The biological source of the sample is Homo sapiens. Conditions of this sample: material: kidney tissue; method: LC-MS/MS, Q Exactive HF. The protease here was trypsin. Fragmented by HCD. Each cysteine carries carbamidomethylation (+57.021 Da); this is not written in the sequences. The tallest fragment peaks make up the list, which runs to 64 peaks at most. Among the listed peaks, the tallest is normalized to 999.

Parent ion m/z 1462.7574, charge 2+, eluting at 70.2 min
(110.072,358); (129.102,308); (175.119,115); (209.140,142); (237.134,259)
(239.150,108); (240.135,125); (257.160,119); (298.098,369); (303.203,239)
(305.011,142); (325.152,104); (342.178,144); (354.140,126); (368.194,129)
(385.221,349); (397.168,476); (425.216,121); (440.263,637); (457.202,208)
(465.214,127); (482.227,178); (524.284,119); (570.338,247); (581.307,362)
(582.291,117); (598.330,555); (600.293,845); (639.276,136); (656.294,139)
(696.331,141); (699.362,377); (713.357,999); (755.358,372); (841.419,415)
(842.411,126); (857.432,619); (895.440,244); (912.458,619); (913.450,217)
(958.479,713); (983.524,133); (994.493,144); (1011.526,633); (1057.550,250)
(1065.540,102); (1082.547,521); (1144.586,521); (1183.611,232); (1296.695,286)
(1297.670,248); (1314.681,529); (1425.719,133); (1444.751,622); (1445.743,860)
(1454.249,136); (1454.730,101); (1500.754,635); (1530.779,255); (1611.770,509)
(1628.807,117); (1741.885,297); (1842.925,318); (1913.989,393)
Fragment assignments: y3 +VGK at 303.203; y4 +H at 440.263; y5 +C at 600.293; y6 +V at 699.362; y8 +GT at 857.432; y9 +T at 958.479; y10 +V at 1057.550; y11 +S at 1144.586; y13 +GL at 1314.681; y15 +GE at 1500.754; y16 +Q at 1628.807; y17 +L at 1741.885; y18 +T at 1842.925; y19 +A at 1913.989; b2 +KQ at 257.160; b3 +Q at 385.221; b5 +NV at 598.330; b6 +D at 713.357; b7 +Q at 841.419; b8 +A at 912.458; b9 +V at 1011.526; b10 +A at 1082.547; b11 +T at 1183.611; b12 +L at 1296.695; y1-H2O at 129.102; y13-NH3 at 1297.670; y14-H2O at 1425.719; y16-NH3 at 1611.770; y18-NH3++ at 913.450; b2-H2O at 239.150; b2-NH3 at 240.135; b3-NH3 at 368.194; b5-NH3 at 581.307; b6-NH3 at 696.331; b8-NH3 at 895.440; b9-NH3 at 994.493; b10-NH3 at 1065.540; a5 at 570.338; a9 at 983.524; prec-NH3++ at 1454.249; int(HV-CO) at 209.140; int(HV) at 237.134; int(CH) at 298.098; int(QNV) at 342.178; int(VCH) at 397.168; int(QNVD) at 457.202; immonium H at 110.072
Peptide call: KQQNVDQAVATLQGEGLSVTGTVCHVGK
Certainty: 90%
Runners-up: none
Elemental formula: C122H206N38O43S
Explained intensity: 81%
Cleavages seen: 20 of 27
Residues the ladder does not order: K1-Q2, N4-V5, G14-E15, G16-L17, G21-T22, V26-K28